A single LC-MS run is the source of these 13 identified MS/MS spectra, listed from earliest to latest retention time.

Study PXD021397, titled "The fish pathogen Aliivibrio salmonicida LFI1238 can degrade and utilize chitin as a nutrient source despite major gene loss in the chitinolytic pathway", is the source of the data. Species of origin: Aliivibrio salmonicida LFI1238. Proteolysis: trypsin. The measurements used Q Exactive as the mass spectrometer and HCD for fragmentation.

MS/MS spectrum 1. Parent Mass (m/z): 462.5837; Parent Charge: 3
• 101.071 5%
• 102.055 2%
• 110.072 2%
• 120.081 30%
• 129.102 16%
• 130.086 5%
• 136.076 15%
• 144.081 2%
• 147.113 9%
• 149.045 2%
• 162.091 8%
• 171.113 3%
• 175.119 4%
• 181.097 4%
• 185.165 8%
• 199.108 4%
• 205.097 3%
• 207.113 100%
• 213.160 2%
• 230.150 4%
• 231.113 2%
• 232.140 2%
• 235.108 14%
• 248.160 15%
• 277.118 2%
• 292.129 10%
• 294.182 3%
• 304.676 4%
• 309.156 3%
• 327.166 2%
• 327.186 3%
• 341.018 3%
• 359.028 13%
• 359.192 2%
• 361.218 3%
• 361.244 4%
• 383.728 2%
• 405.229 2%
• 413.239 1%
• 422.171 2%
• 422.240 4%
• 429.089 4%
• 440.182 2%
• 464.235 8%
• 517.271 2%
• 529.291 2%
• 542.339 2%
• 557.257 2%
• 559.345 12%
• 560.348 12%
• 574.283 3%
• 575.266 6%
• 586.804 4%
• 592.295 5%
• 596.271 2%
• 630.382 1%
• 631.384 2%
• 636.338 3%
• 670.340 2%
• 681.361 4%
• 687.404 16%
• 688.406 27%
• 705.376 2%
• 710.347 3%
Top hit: LKEFYLQSETK (firm)
Calculated monoisotopic mass: 1384.7238 Da | Explained intensity: 30% | Protein's organism: Aliivibrio salmonicida | Precursor neutral mass: 1384.729 Da
Fragment annotation: 120.08 (immonium F), 129.10 (y1-H2O), 136.08 (immonium Y), 248.16 (y2), 147.11 (y1), 464.24 (y4), 575.27 (y5-NH3), 592.30 (y5), 130.09 (y1-NH3), 101.07 (immonium Q), 230.15 (y2-H2O), 681.36 (b5), 574.28 (y5-H2O), 705.38 (y6), 440.18 (int. EFY), 102.06 (immonium E), 359.19 (y3-H2O), 422.17 (int. EFY-H2O)
Probably mixed in: SFGAPTITK [z=2] - 235.11 (b2), 292.13 (b3), 361.24 (y3), 559.35 (y5), 630.38 (y6), 687.40 (y7)

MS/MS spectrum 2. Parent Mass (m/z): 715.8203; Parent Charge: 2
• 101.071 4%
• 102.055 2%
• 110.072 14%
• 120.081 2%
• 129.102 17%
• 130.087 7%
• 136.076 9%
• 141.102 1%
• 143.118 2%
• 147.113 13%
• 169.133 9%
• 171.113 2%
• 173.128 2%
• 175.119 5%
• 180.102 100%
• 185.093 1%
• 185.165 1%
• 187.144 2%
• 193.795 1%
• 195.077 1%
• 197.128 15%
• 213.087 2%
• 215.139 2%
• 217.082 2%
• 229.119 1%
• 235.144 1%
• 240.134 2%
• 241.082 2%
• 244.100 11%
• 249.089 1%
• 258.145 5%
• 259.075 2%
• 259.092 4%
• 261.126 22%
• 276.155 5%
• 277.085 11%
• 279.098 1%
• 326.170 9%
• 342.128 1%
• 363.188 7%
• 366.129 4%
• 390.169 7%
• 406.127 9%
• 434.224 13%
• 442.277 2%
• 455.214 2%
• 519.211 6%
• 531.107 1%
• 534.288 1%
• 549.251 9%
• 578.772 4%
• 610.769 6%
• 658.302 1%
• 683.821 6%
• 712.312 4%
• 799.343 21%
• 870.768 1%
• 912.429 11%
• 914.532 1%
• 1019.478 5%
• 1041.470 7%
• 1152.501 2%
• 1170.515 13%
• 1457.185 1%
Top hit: LM[Oxidation]EEISYDASEK (firm)
Calculated monoisotopic mass: 1429.6283 Da | Explained intensity: 51% | Protein's organism: Aliivibrio salmonicida | Precursor neutral mass: 1429.626 Da
Fragment annotation: 261.13 (b2), 799.34 (y7), 129.10 (y1-H2O), 197.13 (b2-CH4SO), 147.11 (y1), 1170.52 (y10), 434.22 (y4), 912.43 (y8), 406.13 (int. M[Oxidation]EE), 136.08 (immonium Y), 326.17 (b3-CH4SO), 549.25 (y5), 130.09 (y1-NH3), 363.19 (y3), 390.17 (b3), 1041.47 (y9), 519.21 (b4), 683.82 (precursor-CH4SO^2+), 258.15 (y2-H2O), 276.16 (y2), 712.31 (y6), 366.13 (int. SYD), 455.21 (b4-CH4SO), 1152.50 (y10-H2O), 102.06 (immonium E)

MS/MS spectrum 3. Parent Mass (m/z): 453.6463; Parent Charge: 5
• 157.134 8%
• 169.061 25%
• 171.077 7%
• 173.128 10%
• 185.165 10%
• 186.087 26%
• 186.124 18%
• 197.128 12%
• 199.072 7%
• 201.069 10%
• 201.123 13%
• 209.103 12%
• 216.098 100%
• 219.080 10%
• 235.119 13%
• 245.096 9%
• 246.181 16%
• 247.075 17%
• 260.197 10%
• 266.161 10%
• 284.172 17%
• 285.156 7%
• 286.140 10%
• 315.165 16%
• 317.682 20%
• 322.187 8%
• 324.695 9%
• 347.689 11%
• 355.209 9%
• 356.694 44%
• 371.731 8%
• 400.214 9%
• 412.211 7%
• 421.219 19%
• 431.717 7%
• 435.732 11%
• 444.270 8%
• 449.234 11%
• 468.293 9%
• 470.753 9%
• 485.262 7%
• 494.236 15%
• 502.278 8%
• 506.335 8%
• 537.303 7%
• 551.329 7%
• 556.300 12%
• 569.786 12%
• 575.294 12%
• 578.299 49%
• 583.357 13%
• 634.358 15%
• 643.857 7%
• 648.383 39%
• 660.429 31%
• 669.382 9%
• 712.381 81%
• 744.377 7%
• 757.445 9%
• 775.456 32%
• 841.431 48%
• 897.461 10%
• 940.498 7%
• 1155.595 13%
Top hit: TNVPHIHAIGDIVGQPM[Oxidation]LAHK (firm)
Calculated monoisotopic mass: 2263.1896 Da | Explained intensity: 49% | Protein's organism: Aliivibrio salmonicida | Precursor neutral mass: 2263.195 Da
Fragment annotation: 216.10 (b2), 712.38 (y6), 578.30 (b11^2+), 356.69 (y6^2+), 648.38 (y6-CH4SO), 284.17 (y2), 315.17 (b3), 1155.60 (b11), 556.30 (int. PHIHA), 569.79 (b11-NH3^2+), 435.73 (b8^2+), 449.23 (y8^2+), 897.46 (y8), 266.16 (y2-H2O), 286.14 (int. IGD), 468.29 (y4), 324.70 (y6-CH4SO^2+), 355.21 (y3), 669.38 (int. PHIHAI), 400.21 (b7^2+), 322.19 (int. IHA), 199.07 (b2-NH3), 285.16 (int. VGQ), 485.26 (int. PHIH), 551.33 (y5-CH4SO)

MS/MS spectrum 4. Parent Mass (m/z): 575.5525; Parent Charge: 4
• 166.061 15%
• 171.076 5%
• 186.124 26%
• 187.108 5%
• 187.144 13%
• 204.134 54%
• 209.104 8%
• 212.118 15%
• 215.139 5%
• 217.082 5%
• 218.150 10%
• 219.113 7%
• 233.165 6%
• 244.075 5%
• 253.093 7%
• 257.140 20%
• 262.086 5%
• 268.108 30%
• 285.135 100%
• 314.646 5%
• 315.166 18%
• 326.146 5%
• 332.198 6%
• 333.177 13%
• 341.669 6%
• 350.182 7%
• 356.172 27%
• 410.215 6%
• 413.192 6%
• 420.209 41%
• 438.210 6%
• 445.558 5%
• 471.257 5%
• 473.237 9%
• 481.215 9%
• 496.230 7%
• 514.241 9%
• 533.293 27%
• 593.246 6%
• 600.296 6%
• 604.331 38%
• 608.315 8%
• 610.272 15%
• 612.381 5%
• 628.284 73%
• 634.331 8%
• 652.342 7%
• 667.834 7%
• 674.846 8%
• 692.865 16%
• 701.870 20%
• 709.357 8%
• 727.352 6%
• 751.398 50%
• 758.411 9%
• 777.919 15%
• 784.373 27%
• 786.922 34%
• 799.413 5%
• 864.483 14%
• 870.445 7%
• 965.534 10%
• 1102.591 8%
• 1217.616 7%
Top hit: FHAGTNVGIGKDHTLFALSEGK (firm)
Calculated monoisotopic mass: 2298.1757 Da | Explained intensity: 80% | Protein's organism: Aliivibrio salmonicida | Precursor neutral mass: 2298.181 Da
Fragment annotation: 285.14 (b2), 628.28 (b6), 204.13 (y2), 751.40 (y7), 420.21 (y4), 604.33 (y6), 786.92 (y15^2+), 356.17 (b3), 533.29 (y5), 784.37 (b8), 186.12 (y2-H2O), 701.87 (y13^2+), 257.14 (a2), 315.17 (y3-H2O), 692.87 (y13-H2O^2+), 610.27 (b6-H2O), 777.92 (y15-H2O^2+), 864.48 (y8), 187.14 (int. TL-CO), 333.18 (y3), 965.53 (y9), 758.41 (y14^2+), 514.24 (b5), 209.10 (int. HA), 709.36 (b14-H2O^2+), 1102.59 (y10), 1217.62 (y11), 496.23 (b5-H2O), 667.83 (b13^2+), 219.11 (int. FA), 253.09 (int. DH), 727.35 (b7), 413.19 (b4), 438.21 (int. GKDH), 332.20 (int. LFA), 217.08 (int. SE), 314.65 (b6^2+), 187.11 (y2-NH3), 445.56 (b13^3+), 215.14 (int. TL)

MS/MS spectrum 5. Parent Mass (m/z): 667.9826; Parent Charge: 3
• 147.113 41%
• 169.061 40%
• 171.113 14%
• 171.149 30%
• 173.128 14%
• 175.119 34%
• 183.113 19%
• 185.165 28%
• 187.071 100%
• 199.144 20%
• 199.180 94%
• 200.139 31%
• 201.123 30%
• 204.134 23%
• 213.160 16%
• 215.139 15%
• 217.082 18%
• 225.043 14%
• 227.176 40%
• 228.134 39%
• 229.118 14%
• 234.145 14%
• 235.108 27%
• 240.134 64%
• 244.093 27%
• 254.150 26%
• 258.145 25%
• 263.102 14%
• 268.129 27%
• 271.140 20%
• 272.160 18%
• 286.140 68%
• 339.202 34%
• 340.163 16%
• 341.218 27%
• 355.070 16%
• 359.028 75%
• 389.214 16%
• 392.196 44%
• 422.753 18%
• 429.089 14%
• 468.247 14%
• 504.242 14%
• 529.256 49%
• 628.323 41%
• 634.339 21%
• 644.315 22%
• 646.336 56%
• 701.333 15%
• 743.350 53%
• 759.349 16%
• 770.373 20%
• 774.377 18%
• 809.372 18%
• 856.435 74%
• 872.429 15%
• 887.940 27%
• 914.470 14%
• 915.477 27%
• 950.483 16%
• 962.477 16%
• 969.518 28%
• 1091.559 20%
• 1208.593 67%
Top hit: EGVVTDNGNM[Oxidation]ILDVHNMK (firm)
Calculated monoisotopic mass: 2000.9296 Da | Explained intensity: 34% | Protein's organism: Aliivibrio salmonicida | Precursor neutral mass: 2000.926 Da
Fragment annotation: 187.07 (b2), 856.44 (y7), 286.14 (b3), 743.35 (y6), 529.26 (y4), 392.20 (y3), 147.11 (y1), 628.32 (y5), 169.06 (b2-H2O), 969.52 (y8), 268.13 (b3-H2O), 258.15 (a3), 644.32 (y11^2+), 809.37 (y14^2+), 701.33 (y12^2+), 468.25 (b5-H2O)

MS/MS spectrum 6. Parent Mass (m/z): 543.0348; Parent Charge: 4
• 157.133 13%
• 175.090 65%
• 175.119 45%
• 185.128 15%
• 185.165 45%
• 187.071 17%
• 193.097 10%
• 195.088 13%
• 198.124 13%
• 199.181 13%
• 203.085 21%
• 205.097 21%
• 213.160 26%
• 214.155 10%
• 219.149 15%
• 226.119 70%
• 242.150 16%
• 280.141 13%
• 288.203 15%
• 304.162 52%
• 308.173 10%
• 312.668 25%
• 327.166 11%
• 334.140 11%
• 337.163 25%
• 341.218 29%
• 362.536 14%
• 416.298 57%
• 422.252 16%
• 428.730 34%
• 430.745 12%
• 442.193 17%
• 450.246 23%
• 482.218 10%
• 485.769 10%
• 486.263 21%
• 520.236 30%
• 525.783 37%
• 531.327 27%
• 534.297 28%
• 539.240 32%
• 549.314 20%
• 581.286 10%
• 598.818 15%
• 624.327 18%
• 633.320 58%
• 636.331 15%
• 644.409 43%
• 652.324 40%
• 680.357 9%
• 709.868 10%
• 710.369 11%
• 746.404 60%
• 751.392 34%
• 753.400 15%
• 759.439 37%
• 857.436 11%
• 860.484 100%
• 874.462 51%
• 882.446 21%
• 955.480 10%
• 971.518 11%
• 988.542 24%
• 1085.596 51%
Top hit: AMAAHGIVFGEPQTDIDKIR (firm)
Calculated monoisotopic mass: 2168.1048 Da | Explained intensity: 64% | Protein's organism: Aliivibrio salmonicida | Precursor neutral mass: 2168.110 Da
Fragment annotation: 860.48 (y7), 226.12 (int. PQ), 175.09 (a2), 416.30 (y3), 1085.60 (y9), 175.12 (y1), 185.17 (int. IV-CO), 644.41 (y5), 652.32 (b7), 759.44 (y6), 751.39 (b8), 539.24 (b6), 534.30 (y9-H2O^2+), 531.33 (y4), 213.16 (int. IV), 337.16 (int. AAHG), 988.54 (y8), 205.10 (int. FG), 203.09 (b2), 486.26 (y8-NH3^2+), 624.33 (a7), 442.19 (int. PQTD), 187.07 (int. GE), 636.33 (y11^2+), 598.82 (y10-H2O^2+), 288.20 (y2), 362.54 (y9^3+), 280.14 (int. AAH), 198.12 (int. PQ-CO), 195.09 (int. HG), 430.75 (y7^2+), 710.37 (y12^2+ iso1), 334.14 (int. FGE), 971.52 (y8-NH3), 327.17 (int. PQT), 955.48 (b10), 308.17 (int. HGI), 482.22 (b5), 709.87 (y12^2+), 485.77 (y8-H2O^2+)

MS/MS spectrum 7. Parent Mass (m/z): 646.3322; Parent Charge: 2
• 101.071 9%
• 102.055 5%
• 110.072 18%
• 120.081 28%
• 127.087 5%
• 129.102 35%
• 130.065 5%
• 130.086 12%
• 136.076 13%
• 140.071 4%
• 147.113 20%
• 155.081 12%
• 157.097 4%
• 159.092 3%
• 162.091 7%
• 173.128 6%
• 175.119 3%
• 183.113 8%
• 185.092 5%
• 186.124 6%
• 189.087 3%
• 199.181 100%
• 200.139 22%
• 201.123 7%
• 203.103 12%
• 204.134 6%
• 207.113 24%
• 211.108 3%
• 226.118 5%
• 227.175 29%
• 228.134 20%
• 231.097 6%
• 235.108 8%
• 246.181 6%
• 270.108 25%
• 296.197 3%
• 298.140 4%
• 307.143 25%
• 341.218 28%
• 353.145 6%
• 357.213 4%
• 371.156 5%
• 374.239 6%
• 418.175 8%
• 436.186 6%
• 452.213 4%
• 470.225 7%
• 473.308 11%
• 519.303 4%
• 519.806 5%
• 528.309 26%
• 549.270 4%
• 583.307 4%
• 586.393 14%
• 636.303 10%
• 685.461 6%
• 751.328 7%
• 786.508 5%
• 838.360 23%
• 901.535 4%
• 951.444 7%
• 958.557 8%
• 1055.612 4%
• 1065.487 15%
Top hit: LINLSDSLEC[Carbamidomethyl]K (firm)
Calculated monoisotopic mass: 1290.6490 Da | Explained intensity: 45% | Protein's organism: Aliivibrio salmonicida | Precursor neutral mass: 1290.650 Da
Fragment annotation: 199.18 (a2), 129.10 (y1-H2O), 227.18 (b2), 341.22 (b3), 307.14 (y2), 838.36 (y7), 147.11 (y1), 1065.49 (y9), 130.09 (y1-NH3), 636.30 (y5), 418.18 (y3-H2O), 951.44 (y8), 751.33 (y6), 436.19 (y3), 102.06 (immonium E), 549.27 (y4)
Probably mixed in: FSPGDTVIVQVK [z=2] - 235.11 (b2), 246.18 (y2), 374.24 (y3), 473.31 (y4), 586.39 (y5), 685.46 (y6), 786.51 (y7), 901.54 (y8), 958.56 (y9), 1055.61 (y10)

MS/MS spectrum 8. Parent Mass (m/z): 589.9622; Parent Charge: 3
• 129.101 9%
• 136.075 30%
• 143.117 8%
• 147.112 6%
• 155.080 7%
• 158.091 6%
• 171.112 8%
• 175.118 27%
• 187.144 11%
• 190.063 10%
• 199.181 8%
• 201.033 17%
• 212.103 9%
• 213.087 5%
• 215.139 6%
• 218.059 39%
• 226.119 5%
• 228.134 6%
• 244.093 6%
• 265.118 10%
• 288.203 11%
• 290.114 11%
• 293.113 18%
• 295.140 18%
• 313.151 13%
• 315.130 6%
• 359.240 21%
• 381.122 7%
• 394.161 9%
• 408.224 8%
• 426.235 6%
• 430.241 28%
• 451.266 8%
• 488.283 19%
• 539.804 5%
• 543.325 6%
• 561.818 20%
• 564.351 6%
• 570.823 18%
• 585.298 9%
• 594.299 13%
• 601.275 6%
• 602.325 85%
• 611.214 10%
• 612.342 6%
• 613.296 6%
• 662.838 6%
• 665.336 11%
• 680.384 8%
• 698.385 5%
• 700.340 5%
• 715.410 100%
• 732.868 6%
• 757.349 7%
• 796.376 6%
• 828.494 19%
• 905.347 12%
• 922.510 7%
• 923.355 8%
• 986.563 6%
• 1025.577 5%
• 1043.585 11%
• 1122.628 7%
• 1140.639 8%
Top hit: TYHNPVFIMAGGFGTR (good)
Calculated monoisotopic mass: 1766.8563 Da | Explained intensity: 12% | Protein's organism: Aliivibrio salmonicida | Precursor neutral mass: 1766.865 Da
Fragment annotation: 136.08 (immonium Y), 175.12 (y1), 594.30 (y6), 665.34 (y7), 265.12 (b2), 796.38 (y8), 158.09 (y1-NH3)

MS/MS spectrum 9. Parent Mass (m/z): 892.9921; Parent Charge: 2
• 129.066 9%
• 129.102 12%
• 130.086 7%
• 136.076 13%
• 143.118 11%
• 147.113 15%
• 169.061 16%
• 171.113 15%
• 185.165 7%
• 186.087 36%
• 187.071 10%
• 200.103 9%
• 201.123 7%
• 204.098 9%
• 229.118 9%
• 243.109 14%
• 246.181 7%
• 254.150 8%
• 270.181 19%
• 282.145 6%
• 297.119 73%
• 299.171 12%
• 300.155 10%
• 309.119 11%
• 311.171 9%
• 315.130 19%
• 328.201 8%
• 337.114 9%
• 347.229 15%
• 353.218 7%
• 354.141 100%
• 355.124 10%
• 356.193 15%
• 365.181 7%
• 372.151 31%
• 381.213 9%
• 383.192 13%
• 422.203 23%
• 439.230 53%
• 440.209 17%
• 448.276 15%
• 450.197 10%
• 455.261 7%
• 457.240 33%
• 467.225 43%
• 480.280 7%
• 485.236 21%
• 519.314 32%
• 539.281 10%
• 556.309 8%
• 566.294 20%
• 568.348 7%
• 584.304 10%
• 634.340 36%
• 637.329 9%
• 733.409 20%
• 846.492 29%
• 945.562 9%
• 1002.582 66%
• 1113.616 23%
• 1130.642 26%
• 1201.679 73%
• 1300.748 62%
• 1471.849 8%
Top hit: EGQGIVAQGVLVDATTVK (firm)
Calculated monoisotopic mass: 1783.9680 Da | Explained intensity: 78% | Protein's organism: Aliivibrio salmonicida | Precursor neutral mass: 1783.970 Da
Fragment annotation: 354.14 (b4-H2O), 297.12 (b3-H2O), 1201.68 (y12), 1002.58 (y10), 1300.75 (y13), 467.23 (b5-H2O), 634.34 (y6), 186.09 (int. GQ), 457.24 (a5), 519.31 (y5), 372.15 (b4), 846.49 (y8), 1130.64 (y11), 1113.62 (y11-NH3), 485.24 (b5), 733.41 (y7), 566.29 (b6-H2O), 315.13 (b3), 270.18 (int. GIV), 169.06 (b2-H2O), 171.11 (int. GI), 356.19 (int. GQGI), 448.28 (y4), 347.23 (y3), 147.11 (y1), 243.11 (int. GQG), 299.17 (int. QGI), 129.10 (y1-H2O), 143.12 (int. GI-CO), 355.12 (b4-NH3), 187.07 (b2), 584.30 (b6), 945.56 (y9), 637.33 (b7-H2O), 200.10 (int. AQ), 556.31 (a6), 246.18 (y2), 130.09 (y1-NH3), 201.12 (int. TV)

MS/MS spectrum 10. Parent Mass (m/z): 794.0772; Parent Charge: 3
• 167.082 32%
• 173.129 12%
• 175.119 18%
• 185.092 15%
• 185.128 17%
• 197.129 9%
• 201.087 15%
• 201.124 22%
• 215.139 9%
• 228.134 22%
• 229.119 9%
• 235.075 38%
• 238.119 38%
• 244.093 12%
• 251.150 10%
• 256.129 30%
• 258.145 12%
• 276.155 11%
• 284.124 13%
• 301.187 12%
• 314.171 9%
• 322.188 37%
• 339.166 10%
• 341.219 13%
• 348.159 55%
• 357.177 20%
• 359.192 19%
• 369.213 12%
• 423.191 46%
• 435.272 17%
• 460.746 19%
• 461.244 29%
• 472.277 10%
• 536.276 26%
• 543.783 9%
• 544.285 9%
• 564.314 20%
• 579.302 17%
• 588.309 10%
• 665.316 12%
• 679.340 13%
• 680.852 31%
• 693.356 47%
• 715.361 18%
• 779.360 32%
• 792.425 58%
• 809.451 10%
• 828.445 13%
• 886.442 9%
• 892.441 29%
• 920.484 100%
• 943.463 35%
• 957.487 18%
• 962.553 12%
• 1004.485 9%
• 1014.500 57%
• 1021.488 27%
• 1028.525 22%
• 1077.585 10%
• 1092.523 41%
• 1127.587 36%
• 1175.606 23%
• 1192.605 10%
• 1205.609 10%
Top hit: IAHLEEVQPSALAELNEIM[Oxidation]EK (firm)
Calculated monoisotopic mass: 2379.1992 Da | Explained intensity: 69% | Protein's organism: Aliivibrio salmonicida | Precursor neutral mass: 2379.210 Da
Fragment annotation: 920.48 (b8), 792.43 (b7), 693.36 (b6), 423.19 (y3), 1092.52 (y9), 238.12 (int. PSA-H2O), 322.19 (b3), 167.08 (int. PS-H2O), 779.36 (y6), 256.13 (int. PSA), 892.44 (y7), 1021.49 (y8), 536.28 (y4), 1175.61 (b11), 201.12 (int. EV-CO), 1028.53 (y9-CH4SO), 228.13 (int. VQ), 564.31 (b5), 357.18 (int. EVQ), 460.75 (b8^2+), 359.19 (y3-CH4SO), 957.49 (y8-CH4SO), 715.36 (y6-CH4SO), 185.13 (b2), 579.30 (b11-H2O^2+), 435.27 (b4), 201.09 (int. AE), 185.09 (int. PS), 828.45 (y7-CH4SO), 244.09 (int. NE), 665.32 (y5), 258.15 (y2-H2O), 369.21 (int. PSAL), 276.16 (y2), 472.28 (y4-CH4SO), 339.17 (int. EVQ-H2O), 588.31 (b11^2+), 251.15 (int. HL), 1205.61 (y10), 544.29 (b10-H2O^2+ iso1), 314.17 (int. LAE), 229.12 (int. EV), 543.78 (b10-H2O^2+)

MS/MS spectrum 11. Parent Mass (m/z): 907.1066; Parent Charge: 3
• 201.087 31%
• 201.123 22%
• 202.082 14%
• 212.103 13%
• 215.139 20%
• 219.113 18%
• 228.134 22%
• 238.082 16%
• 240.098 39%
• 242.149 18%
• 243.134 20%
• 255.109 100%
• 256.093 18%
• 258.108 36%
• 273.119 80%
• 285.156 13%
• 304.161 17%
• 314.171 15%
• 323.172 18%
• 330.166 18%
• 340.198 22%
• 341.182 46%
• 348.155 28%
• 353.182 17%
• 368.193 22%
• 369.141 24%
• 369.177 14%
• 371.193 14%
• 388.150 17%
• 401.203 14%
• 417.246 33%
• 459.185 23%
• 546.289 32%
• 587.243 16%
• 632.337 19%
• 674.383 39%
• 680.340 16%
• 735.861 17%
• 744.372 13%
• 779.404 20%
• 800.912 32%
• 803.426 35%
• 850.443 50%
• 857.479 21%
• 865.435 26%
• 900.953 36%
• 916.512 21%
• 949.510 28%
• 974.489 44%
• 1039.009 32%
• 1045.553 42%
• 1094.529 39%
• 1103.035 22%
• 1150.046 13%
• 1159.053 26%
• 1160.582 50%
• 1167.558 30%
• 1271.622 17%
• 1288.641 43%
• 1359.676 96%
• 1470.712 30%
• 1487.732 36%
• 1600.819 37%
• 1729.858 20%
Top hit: ANSLEQEFAELQAQDEIEKELER (firm)
Calculated monoisotopic mass: 2718.2984 Da | Explained intensity: 78% | Protein's organism: Aliivibrio salmonicida | Precursor neutral mass: 2718.298 Da
Fragment annotation: 255.11 (b3-H2O), 1359.68 (y11), 273.12 (b3), 1160.58 (y9), 974.49 (y16^2+), 1288.64 (y10), 1045.55 (y8), 1094.53 (y18-NH3^2+), 240.10 (int. EQ-H2O), 674.38 (y5), 1600.82 (y13), 258.11 (int. EQ), 900.95 (y15^2+), 1487.73 (y12), 803.43 (y6), 417.25 (y3), 800.91 (y13^2+), 1039.01 (y17^2+), 546.29 (y4), 201.09 (int. AE), 1167.56 (y19^2+), 1470.71 (y12-NH3), 348.16 (int. EFA), 865.44 (y14^2+), 1159.05 (y19-NH3^2+), 201.12 (int. SL), 1103.04 (y18^2+), 368.19 (b4-H2O), 916.51 (y7), 243.13 (int. LE), 215.14 (int. LE-CO), 1729.86 (y14), 219.11 (int. FA), 242.15 (int. LQ), 330.17 (int. SLE), 256.09 (b3-NH3), 1271.62 (y10-NH3), 353.18 (int. LEQ-H2O), 304.16 (y2), 735.86 (y12-NH3^2+), 680.34 (y11^2+), 314.17 (int. AEL), 371.19 (int. LEQ), 202.08 (int. NS), 369.18 (b4-NH3), 744.37 (y12^2+)

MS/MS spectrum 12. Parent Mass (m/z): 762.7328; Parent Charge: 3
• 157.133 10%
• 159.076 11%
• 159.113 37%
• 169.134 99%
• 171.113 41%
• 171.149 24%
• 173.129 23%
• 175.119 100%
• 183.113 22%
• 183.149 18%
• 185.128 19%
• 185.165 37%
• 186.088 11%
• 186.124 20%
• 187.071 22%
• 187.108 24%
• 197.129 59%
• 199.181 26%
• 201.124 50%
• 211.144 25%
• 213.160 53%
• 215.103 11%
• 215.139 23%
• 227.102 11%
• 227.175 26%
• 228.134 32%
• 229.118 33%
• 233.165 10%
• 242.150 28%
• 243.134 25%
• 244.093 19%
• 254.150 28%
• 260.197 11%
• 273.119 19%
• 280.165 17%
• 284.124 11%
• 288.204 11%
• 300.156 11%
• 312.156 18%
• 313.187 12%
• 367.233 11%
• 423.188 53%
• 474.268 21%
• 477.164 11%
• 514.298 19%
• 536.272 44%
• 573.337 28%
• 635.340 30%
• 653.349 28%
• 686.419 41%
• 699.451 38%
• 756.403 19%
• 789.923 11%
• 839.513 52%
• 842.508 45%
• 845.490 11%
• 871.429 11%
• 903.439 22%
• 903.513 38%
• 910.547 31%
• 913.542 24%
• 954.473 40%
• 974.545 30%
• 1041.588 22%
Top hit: EPVDIVVSDVQMAGM[Oxidation]GGLALLR (good)
Calculated monoisotopic mass: 2285.1759 Da | Explained intensity: 34% | Protein's organism: Aliivibrio salmonicida | Precursor neutral mass: 2285.177 Da
Fragment annotation: 175.12 (y1), 423.19 (b4-H2O), 839.51 (y9-CH4SO), 536.27 (b5-H2O), 954.47 (b9), 903.51 (y9), 699.45 (y7), 228.13 (int. GGL), 910.55 (y10-CH4SO), 974.55 (y10), 635.34 (b6-H2O), 653.35 (b6), 242.15 (int. GLA), 1041.59 (y11-CH4SO), 312.16 (int. PVD), 227.10 (b2), 288.20 (y2)

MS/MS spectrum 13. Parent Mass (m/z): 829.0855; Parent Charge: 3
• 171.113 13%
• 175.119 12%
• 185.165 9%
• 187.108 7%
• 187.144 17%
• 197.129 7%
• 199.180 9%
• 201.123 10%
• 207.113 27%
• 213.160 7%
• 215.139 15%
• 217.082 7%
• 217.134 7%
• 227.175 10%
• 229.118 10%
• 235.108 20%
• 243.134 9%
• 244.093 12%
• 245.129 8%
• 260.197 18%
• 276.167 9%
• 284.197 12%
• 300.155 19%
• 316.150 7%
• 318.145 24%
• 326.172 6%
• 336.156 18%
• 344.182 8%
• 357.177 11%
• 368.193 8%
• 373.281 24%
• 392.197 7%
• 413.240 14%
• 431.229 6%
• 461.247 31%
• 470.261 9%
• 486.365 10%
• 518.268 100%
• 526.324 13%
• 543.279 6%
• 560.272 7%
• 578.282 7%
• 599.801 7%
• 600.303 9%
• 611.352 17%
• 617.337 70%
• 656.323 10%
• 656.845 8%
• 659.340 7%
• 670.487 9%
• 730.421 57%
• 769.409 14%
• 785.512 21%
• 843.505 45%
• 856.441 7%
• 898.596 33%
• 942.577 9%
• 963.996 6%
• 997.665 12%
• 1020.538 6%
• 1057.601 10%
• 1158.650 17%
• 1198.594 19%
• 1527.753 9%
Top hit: AYTLEVEEGSDM[Oxidation]M[Oxidation]VLDALILLK (good)
Calculated monoisotopic mass: 2484.2379 Da | Explained intensity: 33% | Protein's organism: Aliivibrio salmonicida | Precursor neutral mass: 2484.235 Da
Fragment annotation: 898.60 (y8), 207.11 (a2), 373.28 (y3), 318.15 (b3-H2O), 785.51 (y7), 235.11 (b2), 1198.59 (y21-H2O^2+), 300.16 (int. LDA), 260.20 (y2), 336.16 (b3), 187.14 (y3^2+), 413.24 (int. LDAL), 997.67 (y9), 486.37 (y4), 670.49 (y6), 344.18 (int. TLE), 659.34 (b6-H2O), 560.27 (b5-H2O), 578.28 (b5), 431.23 (b4-H2O), 326.17 (int. TLE-H2O)